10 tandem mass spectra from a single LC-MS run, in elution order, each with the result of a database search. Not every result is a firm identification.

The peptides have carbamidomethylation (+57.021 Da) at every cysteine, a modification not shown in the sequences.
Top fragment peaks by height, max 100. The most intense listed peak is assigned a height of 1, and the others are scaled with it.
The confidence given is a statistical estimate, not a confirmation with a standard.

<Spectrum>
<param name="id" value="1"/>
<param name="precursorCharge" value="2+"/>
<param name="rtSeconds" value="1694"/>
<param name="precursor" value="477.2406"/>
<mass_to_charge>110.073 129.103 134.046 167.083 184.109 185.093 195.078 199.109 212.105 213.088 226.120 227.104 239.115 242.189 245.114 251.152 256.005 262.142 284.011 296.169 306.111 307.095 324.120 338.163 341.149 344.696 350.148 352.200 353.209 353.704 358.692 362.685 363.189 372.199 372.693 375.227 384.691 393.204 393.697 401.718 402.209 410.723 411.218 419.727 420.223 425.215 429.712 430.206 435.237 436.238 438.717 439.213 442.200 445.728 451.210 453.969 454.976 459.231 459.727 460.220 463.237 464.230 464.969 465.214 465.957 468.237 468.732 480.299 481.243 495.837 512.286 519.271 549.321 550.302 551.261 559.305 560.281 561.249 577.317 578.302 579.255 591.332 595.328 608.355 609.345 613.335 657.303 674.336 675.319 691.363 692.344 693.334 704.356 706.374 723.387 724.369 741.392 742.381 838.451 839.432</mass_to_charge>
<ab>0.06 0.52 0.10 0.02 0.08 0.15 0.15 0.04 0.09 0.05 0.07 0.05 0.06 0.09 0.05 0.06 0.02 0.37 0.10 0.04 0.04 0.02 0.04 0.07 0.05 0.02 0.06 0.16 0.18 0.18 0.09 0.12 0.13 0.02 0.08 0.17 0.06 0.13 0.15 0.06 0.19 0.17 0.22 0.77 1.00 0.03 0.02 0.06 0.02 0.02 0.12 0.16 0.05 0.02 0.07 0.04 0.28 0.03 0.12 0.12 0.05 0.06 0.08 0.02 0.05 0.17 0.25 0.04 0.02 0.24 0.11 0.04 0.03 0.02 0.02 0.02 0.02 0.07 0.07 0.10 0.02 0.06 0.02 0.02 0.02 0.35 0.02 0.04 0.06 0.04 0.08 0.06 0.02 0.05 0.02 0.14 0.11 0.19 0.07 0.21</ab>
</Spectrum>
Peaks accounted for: 110.073 (immonium H), 134.046 (y1), 185.093 (a2), 195.078 (b2-H2O), 213.088 (b2), 226.120 (int. PQ), 239.115 (int. TH), 242.189 (int. LK), 245.114 (y2-NH3), 251.152 (int. HL), 262.142 (y2), 324.120 (b3-NH3), 338.163 (b6-NH3++), 341.149 (b3), 352.200 (int. THL), 362.685 (y6-NH3++), 375.227 (y3), 401.718 (b7-H2O++), 402.209 (b7-NH3++), 410.723 (b7++), 411.218 (y7-NH3++), 419.727 (y7++), 442.200 (b4), 464.230 (int. PQTH), 468.237 (precursor-H2O++), 468.732 (precursor-NH3++), 480.299 (int. THLK), 512.286 (y4), 551.261 (a5), 561.249 (b5-H2O), 577.317 (int. PQTHL), 579.255 (b5), 595.328 (y5-H2O), 613.335 (y5), 674.336 (b6-H2O), 675.319 (b6-NH3), 692.344 (b6), 723.387 (y6-H2O), 724.369 (y6-NH3), 741.392 (y6), 838.451 (y7)
Candidate: N[Deamidated]PQTHLKD
Estimated probability: 70%
Alternative assignments: NPQ[Deamidated]THLKD (confidence 30%)
The doubt is over which residue is modified.
Organism: Homo sapiens

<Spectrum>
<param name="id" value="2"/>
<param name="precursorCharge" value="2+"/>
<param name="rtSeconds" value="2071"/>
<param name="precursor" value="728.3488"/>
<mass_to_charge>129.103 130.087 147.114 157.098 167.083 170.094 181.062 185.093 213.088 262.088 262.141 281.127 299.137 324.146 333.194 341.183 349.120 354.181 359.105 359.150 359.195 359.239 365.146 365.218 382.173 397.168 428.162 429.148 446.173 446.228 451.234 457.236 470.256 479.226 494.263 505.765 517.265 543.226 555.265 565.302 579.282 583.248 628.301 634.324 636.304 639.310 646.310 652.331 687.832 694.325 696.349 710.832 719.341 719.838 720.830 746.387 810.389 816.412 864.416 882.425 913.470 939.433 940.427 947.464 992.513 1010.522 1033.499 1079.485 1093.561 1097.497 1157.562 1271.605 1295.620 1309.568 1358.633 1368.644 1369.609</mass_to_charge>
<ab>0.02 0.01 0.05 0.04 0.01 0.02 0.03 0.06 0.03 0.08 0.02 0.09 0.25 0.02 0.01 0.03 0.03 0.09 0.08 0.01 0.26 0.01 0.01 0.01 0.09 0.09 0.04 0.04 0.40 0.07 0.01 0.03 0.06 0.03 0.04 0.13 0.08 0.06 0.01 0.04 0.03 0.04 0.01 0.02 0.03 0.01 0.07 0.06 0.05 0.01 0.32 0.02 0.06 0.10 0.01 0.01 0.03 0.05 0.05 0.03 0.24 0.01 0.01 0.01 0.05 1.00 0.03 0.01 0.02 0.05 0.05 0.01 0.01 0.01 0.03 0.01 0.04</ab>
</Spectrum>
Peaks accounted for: 129.103 (y1-H2O), 130.087 (y1-NH3), 147.114 (y1), 157.098 (a2), 167.083 (b2-H2O), 185.093 (b2), 213.088 (int. PD), 262.088 (int. NM[Oxidation]), 262.141 (y2), 281.127 (b3-H2O), 299.137 (b3), 341.183 (y3-H2O), 349.120 (int. SNM[Oxidation]), 359.195 (y3), 365.218 (int. PPGI), 382.173 (b4-CH4SO), 428.162 (b4-H2O), 429.148 (b4-NH3), 446.173 (b4), 446.228 (y4), 457.236 (y9++), 479.226 (b5-CH4SO), 494.263 (int. PPGIE), 505.765 (y10++), 517.265 (y5), 543.226 (b5), 565.302 (int. PPGIEA), 579.282 (y11++), 628.301 (y6-H2O), 636.304 (y12++), 646.310 (y6), 696.349 (precursor-CH4SO++), 719.341 (precursor-H2O++), 719.838 (precursor-NH3++), 746.387 (b8-CH4SO), 810.389 (b8), 816.412 (y8), 913.470 (y9), 939.433 (b9), 992.513 (y10-H2O), 1010.522 (y10), 1033.499 (b11-CH4SO), 1079.485 (b11-H2O), 1093.561 (y11-CH4SO), 1097.497 (b11), 1157.562 (y11), 1271.605 (y12), 1358.633 (y13)
Candidate: PSNM[Oxidation]PPGIEASPDK
Estimated probability: 99%
Calculated monoisotopic mass: 1454.6711 Da
Precursor mass error: +8.2 ppm
Matched intensity: 83%
Organism: Homo sapiens

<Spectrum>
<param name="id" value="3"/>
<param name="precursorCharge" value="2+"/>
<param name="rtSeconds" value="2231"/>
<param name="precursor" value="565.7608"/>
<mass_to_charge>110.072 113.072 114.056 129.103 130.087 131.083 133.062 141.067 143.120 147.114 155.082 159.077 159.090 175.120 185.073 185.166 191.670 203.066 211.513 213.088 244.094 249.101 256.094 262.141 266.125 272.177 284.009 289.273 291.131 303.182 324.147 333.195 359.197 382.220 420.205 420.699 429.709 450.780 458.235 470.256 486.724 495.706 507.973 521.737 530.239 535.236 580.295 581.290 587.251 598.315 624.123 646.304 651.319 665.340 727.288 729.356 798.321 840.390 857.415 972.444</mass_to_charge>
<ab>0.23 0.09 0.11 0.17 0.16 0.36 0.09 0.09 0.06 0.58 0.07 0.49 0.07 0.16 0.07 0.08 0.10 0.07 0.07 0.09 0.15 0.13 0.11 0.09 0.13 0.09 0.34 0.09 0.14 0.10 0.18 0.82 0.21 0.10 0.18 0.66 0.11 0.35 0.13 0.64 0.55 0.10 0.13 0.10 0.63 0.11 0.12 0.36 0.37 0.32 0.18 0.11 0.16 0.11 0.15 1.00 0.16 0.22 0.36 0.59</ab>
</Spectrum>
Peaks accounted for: 110.072 (immonium H), 129.103 (y1-H2O), 130.087 (y1-NH3), 131.083 (a2), 141.067 (b2-H2O), 147.114 (y1), 159.077 (b2), 159.090 (immonium W), 203.066 (int. SD), 244.094 (int. DQ), 256.094 (b3-H2O), 266.125 (int. QH), 324.147 (int. HW), 333.195 (y2), 420.699 (y6-NH3++), 470.256 (y3), 486.724 (y7++), 530.239 (y8++), 581.290 (y4-NH3), 598.315 (y4), 729.356 (y5), 798.321 (b7), 840.390 (y6-NH3), 857.415 (y6), 972.444 (y7)
Candidate: ASDQMQHWK
Estimated probability: 99%
Calculated monoisotopic mass: 1129.4975 Da
Precursor mass error: +8.5 ppm
Matched intensity: 66%
Organism: Homo sapiens

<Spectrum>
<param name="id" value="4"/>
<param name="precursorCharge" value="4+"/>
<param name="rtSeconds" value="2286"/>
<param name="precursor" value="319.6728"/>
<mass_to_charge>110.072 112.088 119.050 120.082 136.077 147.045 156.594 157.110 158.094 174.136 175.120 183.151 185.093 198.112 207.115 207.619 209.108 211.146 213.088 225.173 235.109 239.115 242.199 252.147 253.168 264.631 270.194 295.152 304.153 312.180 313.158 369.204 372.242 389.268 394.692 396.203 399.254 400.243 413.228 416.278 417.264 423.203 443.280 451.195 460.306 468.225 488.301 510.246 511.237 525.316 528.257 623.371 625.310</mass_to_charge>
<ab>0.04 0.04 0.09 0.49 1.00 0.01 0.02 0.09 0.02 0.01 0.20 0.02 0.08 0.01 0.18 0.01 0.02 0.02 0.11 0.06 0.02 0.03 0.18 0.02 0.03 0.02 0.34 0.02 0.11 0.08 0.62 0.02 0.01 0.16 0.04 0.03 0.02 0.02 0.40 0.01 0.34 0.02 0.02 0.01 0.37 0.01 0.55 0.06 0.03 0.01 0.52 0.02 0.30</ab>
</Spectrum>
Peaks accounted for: 110.072 (immonium H), 112.088 (immonium R-NH3), 120.082 (immonium F), 136.077 (immonium Y), 156.594 (y2++), 157.110 (y1-H2O), 158.094 (y1-NH3), 175.120 (y1), 185.093 (int. PD-CO), 198.112 (y3-H2O++), 207.115 (y3++), 207.619 (y3++ isotope), 209.108 (y5+++), 213.088 (int. PD), 235.109 (int. AY), 239.115 (int. TH), 242.199 (a2), 253.168 (b2-NH3), 264.631 (y4++), 270.194 (b2), 295.152 (y2-NH3), 304.153 (y5-H2O++), 312.180 (y2), 313.158 (y5++), 389.268 (a3), 394.692 (y6++), 396.203 (y3-NH3), 399.254 (b3-H2O), 413.228 (y3), 417.264 (b3), 451.195 (int. PDTH), 460.306 (a4), 488.301 (b4), 510.246 (y4-H2O), 528.257 (y4), 625.310 (y5)
Candidate: RLFAYPDTHR
Estimated probability: 99%
Calculated monoisotopic mass: 1274.6520 Da
Precursor mass error: +7.9 ppm
Matched intensity: 94%
Organism: Homo sapiens

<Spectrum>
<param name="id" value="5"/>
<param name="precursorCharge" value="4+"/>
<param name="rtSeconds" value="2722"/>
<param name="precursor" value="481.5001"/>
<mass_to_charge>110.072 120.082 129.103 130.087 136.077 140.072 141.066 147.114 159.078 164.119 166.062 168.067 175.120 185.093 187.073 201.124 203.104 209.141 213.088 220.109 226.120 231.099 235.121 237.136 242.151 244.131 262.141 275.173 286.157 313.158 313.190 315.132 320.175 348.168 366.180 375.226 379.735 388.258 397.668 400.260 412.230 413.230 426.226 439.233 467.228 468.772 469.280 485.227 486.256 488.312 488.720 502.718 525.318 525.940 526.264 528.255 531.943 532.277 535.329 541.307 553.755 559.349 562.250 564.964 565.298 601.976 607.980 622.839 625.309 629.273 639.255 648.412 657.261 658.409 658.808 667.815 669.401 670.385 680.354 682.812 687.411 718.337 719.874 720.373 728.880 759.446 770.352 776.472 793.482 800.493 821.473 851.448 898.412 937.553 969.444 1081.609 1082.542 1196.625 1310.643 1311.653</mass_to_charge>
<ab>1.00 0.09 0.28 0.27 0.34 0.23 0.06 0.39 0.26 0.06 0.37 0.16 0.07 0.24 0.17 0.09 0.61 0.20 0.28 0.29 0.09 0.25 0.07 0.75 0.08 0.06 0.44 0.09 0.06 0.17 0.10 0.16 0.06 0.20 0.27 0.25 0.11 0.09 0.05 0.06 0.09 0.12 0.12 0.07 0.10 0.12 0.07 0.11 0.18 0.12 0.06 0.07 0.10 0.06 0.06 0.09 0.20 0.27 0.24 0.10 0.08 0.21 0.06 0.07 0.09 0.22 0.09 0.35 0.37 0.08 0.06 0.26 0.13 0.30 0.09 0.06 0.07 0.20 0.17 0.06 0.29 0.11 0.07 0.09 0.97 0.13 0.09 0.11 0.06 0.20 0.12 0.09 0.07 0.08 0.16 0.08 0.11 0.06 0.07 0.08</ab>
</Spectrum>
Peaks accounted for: 110.072 (immonium H), 129.103 (y1-H2O), 130.087 (y1-NH3), 136.077 (immonium Y), 147.114 (y1), 203.104 (a2), 209.141 (int. VH-CO), 213.088 (b2-H2O), 231.099 (b2), 235.121 (int. HP), 237.136 (int. VH), 242.151 (int. IQ), 244.131 (y2-H2O), 262.141 (y2), 313.190 (y8+++), 348.168 (int. EVH-H2O), 366.180 (int. EVH), 375.226 (y3), 439.233 (a4), 467.228 (b4), 469.280 (y8++), 486.256 (y13+++), 488.312 (y4), 531.943 (y14+++), 532.277 (y14+++ isotope), 541.307 (y10++), 559.349 (y5), 562.250 (b10++), 564.964 (y15+++), 565.298 (y15+++ isotope), 607.980 (y16+++), 622.839 (y11++), 669.401 (y6-H2O), 670.385 (y6-NH3), 680.354 (y12++), 687.411 (y6), 718.337 (b13++), 719.874 (y13-H2O++), 720.373 (y13-NH3++), 728.880 (y13++), 800.493 (y7), 937.553 (y8), 1081.609 (y10)
Candidate: TEVHPDYGSHIQALLDK
Estimated probability: 99%
Calculated monoisotopic mass: 1921.9534 Da
Precursor mass error: +9.3 ppm
Matched intensity: 59%
Organism: Homo sapiens

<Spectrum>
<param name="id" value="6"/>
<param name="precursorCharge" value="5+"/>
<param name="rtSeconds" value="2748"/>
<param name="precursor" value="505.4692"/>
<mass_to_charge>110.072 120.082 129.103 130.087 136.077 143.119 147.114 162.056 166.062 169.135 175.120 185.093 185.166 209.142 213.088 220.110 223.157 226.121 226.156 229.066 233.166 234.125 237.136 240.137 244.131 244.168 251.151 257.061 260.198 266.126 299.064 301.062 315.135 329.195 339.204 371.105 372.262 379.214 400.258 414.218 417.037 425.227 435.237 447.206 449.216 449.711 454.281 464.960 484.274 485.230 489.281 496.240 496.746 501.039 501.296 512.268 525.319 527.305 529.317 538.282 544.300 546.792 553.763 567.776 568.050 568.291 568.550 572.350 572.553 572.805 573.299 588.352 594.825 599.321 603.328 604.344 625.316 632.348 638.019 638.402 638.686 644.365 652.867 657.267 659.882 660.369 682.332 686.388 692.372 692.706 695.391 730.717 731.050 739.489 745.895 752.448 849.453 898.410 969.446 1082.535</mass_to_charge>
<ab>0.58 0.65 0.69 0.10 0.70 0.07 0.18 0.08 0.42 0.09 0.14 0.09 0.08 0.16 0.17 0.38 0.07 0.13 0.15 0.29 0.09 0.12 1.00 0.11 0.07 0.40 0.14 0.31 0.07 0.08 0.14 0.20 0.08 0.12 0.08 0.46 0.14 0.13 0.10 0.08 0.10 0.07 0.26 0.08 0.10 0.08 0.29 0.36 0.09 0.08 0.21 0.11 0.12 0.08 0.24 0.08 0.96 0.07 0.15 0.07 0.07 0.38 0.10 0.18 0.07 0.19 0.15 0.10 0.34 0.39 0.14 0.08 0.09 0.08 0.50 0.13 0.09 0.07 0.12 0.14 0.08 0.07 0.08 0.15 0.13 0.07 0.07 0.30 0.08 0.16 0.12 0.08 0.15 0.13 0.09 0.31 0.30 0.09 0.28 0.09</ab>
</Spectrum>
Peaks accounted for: 110.072 (immonium H), 129.103 (y1-H2O), 130.087 (y1-NH3), 136.077 (immonium Y), 147.114 (y1), 209.142 (a2), 226.156 (y2-H2O), 237.136 (b2), 244.168 (y2), 251.151 (y4++), 372.262 (y3), 379.214 (int. HIQ), 425.227 (y7++), 447.206 (b8++), 449.216 (b4), 484.274 (y4-NH3), 489.281 (y8++), 538.282 (y9-NH3++), 546.792 (y9++), 567.776 (b10++), 572.350 (y5), 594.825 (y10-NH3++), 603.328 (y10++), 638.019 (y17+++), 657.267 (int. PDYGSH), 659.882 (y11++), 686.388 (y6), 692.372 (y18+++), 692.706 (y18+++ isotope), 695.391 (y12++), 730.717 (y19+++), 731.050 (y19+++ isotope), 849.453 (y7)
Candidate: VHPDYGSHIQALLDKYNAEKPK
Estimated probability: 99%
Calculated monoisotopic mass: 2522.2918 Da
Precursor mass error: +7.1 ppm
Matched intensity: 41%
Organism: Homo sapiens

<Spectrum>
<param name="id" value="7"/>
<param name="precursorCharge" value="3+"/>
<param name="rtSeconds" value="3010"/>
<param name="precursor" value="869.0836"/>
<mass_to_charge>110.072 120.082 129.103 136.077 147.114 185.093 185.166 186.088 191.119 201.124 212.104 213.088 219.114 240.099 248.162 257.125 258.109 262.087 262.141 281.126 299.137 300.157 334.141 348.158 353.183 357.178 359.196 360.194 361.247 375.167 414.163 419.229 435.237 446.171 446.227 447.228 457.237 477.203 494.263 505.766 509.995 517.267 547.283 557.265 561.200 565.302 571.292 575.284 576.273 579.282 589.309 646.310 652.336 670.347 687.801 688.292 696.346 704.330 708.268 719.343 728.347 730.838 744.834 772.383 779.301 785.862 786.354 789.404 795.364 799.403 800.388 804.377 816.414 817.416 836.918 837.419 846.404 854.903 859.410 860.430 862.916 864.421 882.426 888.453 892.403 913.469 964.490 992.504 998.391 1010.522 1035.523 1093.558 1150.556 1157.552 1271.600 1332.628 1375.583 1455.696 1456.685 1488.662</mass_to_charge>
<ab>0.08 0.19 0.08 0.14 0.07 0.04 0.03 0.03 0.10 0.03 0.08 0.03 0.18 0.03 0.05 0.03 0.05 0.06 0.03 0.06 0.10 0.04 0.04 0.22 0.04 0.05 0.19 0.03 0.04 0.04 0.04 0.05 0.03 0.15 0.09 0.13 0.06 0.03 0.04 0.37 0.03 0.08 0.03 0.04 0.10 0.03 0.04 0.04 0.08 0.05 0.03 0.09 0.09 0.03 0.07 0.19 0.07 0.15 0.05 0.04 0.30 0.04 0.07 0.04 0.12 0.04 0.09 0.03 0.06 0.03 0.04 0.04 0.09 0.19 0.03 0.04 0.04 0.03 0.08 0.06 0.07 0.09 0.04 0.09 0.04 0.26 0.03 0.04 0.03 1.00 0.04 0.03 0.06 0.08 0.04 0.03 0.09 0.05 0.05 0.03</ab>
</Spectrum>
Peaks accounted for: 120.082 (immonium F), 129.103 (y1-H2O), 147.114 (y1), 185.093 (int. PS), 191.119 (a2), 213.088 (int. DP), 219.114 (b2), 240.099 (int. EQ-H2O), 258.109 (int. EQ), 262.087 (int. NM[Oxidation]), 262.141 (y2), 281.126 (int. PSN-H2O), 299.137 (int. PSN), 300.157 (int. AEV), 334.141 (int. AFD), 348.158 (b3), 357.178 (int. VEQ), 359.196 (y3), 414.163 (int. DPSN), 419.229 (a4), 446.171 (int. PSNM[Oxidation]), 446.227 (y4), 447.228 (b4), 457.237 (y9++), 494.263 (int. PPGIE), 505.766 (y10++), 517.267 (y5), 547.283 (y11-CH4SO++), 565.302 (int. PPGIEA), 576.273 (b5), 579.282 (y11++), 646.310 (y6), 696.346 (y14-CH4SO++), 704.330 (b6), 719.343 (y14-H2O++), 728.347 (y14++), 785.862 (y15++), 799.403 (b7-H2O), 800.388 (b7-NH3), 816.414 (y8), 817.416 (b7), 888.453 (b8), 913.469 (y9), 992.504 (y10-H2O), 1010.522 (y10), 1035.523 (b9), 1093.558 (y11-CH4SO), 1150.556 (b10), 1157.552 (y11), 1271.600 (y12), 1455.696 (y14)
Candidate: FAEVEQIAFDPSNM[Oxidation]PPGIEASPDK
Estimated probability: 99%
Calculated monoisotopic mass: 2604.2054 Da
Precursor mass error: +9.0 ppm
Matched intensity: 68%
Organism: Homo sapiens

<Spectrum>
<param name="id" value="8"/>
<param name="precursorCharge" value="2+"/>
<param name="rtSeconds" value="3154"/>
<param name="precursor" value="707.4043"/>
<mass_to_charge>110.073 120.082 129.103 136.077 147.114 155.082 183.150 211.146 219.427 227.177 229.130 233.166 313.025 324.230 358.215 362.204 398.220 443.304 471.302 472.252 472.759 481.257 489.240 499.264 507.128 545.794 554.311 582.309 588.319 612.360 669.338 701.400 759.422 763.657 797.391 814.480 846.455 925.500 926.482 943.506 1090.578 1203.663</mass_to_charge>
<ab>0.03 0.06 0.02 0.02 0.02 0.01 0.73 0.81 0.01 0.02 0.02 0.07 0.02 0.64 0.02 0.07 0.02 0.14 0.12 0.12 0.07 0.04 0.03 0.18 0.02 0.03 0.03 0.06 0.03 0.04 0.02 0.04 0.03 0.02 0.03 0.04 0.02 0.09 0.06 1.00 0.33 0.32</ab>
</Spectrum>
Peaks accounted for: 110.073 (immonium H), 120.082 (immonium F), 129.103 (y1-H2O), 147.114 (y1), 183.150 (a2), 211.146 (b2), 227.177 (int. IL), 324.230 (b3), 358.215 (int. LFP), 362.204 (y3), 398.220 (int. FIH), 443.304 (a4), 471.302 (b4), 481.257 (y4-H2O), 499.264 (y4), 545.794 (y9++), 582.309 (int. PSFIH), 669.338 (int. PSFIHS), 759.422 (y6), 846.455 (y7), 925.500 (y8-H2O), 926.482 (y8-NH3), 943.506 (y8), 1090.578 (y9), 1203.663 (y10)
Candidate: PILFPSFIHSQK
Estimated probability: 99%
Calculated monoisotopic mass: 1412.7816 Da
Precursor mass error: +8.8 ppm
Matched intensity: 89%
Organism: Homo sapiens

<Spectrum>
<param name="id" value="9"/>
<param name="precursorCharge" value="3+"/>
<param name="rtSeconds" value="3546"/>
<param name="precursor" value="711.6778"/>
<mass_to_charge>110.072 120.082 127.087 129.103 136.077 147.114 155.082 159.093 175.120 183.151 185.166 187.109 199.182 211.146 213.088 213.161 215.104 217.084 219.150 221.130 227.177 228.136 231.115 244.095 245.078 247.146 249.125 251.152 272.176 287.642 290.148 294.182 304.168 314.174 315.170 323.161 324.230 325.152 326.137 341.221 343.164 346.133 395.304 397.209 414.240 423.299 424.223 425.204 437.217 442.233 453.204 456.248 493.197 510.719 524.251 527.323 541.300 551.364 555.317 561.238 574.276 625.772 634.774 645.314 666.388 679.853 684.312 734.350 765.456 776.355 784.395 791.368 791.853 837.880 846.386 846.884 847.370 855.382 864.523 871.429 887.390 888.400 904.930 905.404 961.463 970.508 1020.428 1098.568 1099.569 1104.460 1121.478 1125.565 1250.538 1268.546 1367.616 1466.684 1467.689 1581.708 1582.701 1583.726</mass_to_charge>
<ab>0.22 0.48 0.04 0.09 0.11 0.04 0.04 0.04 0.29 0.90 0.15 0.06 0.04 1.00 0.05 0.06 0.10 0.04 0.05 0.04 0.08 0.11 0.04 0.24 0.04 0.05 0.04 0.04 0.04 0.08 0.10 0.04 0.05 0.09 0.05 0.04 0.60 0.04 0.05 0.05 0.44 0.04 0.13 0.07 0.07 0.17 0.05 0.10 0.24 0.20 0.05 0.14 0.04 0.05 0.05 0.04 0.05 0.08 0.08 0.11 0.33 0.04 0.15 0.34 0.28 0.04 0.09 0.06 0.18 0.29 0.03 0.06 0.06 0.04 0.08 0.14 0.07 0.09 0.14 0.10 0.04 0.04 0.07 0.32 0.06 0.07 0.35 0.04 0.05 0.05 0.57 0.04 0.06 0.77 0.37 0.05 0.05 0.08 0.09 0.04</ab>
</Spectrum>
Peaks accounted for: 110.072 (immonium H), 120.082 (immonium F), 175.120 (y1), 183.151 (a2), 185.166 (int. LV-CO), 187.109 (int. DV-CO), 199.182 (int. LL-CO), 211.146 (b2), 213.161 (int. LV), 215.104 (int. DV), 217.084 (int. TD), 219.150 (int. VF-CO), 221.130 (int. FT-CO), 227.177 (int. LL), 228.136 (int. VQ), 231.115 (int. FT-H2O), 244.095 (int. QD), 245.078 (int. DE), 247.146 (int. VF), 249.125 (int. FT), 287.642 (y4++), 290.148 (y2), 314.174 (int. DVV), 323.161 (y5++), 324.230 (b3), 341.221 (int. LVQ), 343.164 (int. VQD), 395.304 (a4), 423.299 (b4), 437.217 (y3), 442.233 (int. VQDV), 453.204 (y7++), 456.248 (int. LVQD), 493.197 (int. FTDE), 510.719 (y8++), 551.364 (b5), 561.238 (y9++), 574.276 (y4), 625.772 (y10-H2O++), 634.774 (y10++), 645.314 (y5), 666.388 (b6), 684.312 (y11++), 765.456 (b7), 776.355 (y6), 846.386 (y14-H2O++), 846.884 (y14-H2O++ isotope), 855.382 (y14++), 864.523 (b8), 887.390 (y7-H2O), 888.400 (y7-H2O isotope), 904.930 (y15++), 905.404 (y7), 961.463 (y16++), 1020.428 (y8), 1104.460 (y9-NH3), 1121.478 (y9), 1250.538 (y10-H2O), 1268.546 (y10), 1367.616 (y11), 1466.684 (y12), 1467.689 (y12 isotope), 1581.708 (y13), 1582.701 (y13 isotope)
Candidate: PLLVQDVVFTDEMAHFDR selected as M+1
Estimated probability: 90%
Calculated monoisotopic mass: 2131.0408 Da
Matched intensity: 86%
Organism: Homo sapiens

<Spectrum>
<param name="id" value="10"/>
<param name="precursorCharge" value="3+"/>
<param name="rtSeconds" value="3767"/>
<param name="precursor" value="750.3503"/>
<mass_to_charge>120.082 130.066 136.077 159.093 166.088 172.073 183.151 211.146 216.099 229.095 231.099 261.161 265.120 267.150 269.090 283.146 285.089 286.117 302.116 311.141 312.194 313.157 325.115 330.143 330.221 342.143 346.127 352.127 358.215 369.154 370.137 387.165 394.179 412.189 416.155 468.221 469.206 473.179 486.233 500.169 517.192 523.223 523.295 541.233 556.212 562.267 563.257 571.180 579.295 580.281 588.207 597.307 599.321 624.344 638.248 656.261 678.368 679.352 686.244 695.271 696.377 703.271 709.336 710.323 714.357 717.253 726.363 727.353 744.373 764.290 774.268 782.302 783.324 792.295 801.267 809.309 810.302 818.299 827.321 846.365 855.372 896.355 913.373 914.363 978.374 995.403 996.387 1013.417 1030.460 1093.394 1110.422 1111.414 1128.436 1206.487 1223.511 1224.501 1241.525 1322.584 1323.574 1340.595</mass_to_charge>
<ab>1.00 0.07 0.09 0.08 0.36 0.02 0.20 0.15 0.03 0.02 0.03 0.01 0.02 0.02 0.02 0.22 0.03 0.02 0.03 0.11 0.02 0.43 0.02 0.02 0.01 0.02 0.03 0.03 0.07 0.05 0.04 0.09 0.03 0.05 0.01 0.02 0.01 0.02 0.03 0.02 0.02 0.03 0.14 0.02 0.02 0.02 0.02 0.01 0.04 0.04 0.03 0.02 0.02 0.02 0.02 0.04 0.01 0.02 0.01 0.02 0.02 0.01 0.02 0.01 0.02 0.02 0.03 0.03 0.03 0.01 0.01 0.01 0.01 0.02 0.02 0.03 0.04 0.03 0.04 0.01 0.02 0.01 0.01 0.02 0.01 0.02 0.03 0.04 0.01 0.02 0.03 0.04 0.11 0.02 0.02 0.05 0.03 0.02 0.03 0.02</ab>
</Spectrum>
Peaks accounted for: 120.082 (immonium F), 136.077 (immonium Y), 159.093 (immonium W), 166.088 (y1), 172.073 (int. GN), 183.151 (int. PI-CO), 211.146 (int. PI), 216.099 (int. NT), 229.095 (int. NN), 231.099 (int. TE), 261.161 (int. IF), 265.120 (int. YT), 283.146 (a2), 286.117 (int. GNN), 302.116 (int. WD), 311.141 (b2), 312.194 (int. TPI), 313.157 (y2), 330.143 (int. NNT), 346.127 (int. TED), 358.215 (int. PIF), 387.165 (int. GNNT), 394.179 (b3-H2O), 412.189 (b3), 473.179 (int. DGNW), 523.223 (b4-H2O), 523.295 (y4), 541.233 (b4), 624.344 (y5), 638.248 (b5-H2O), 656.261 (b5), 695.271 (b6-H2O), 809.309 (b7-H2O), 810.302 (b7-NH3), 827.321 (b7), 995.403 (b8-H2O), 996.387 (b8-NH3), 1013.417 (b8), 1110.422 (b9-H2O), 1111.414 (b9-NH3), 1128.436 (b9), 1223.511 (b10-H2O), 1224.501 (b10-NH3), 1241.525 (b10), 1322.584 (b11-H2O), 1323.574 (b11-NH3), 1340.595 (b11)
Candidate: FYTEDGNWDLVGNNTPIFF
Estimated probability: 99%
Calculated monoisotopic mass: 2248.0113 Da
Precursor mass error: +7.9 ppm
Matched intensity: 78%
Organism: Homo sapiens

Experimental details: Sampled organism(s): Homo sapiens. Fragmentation = HCD.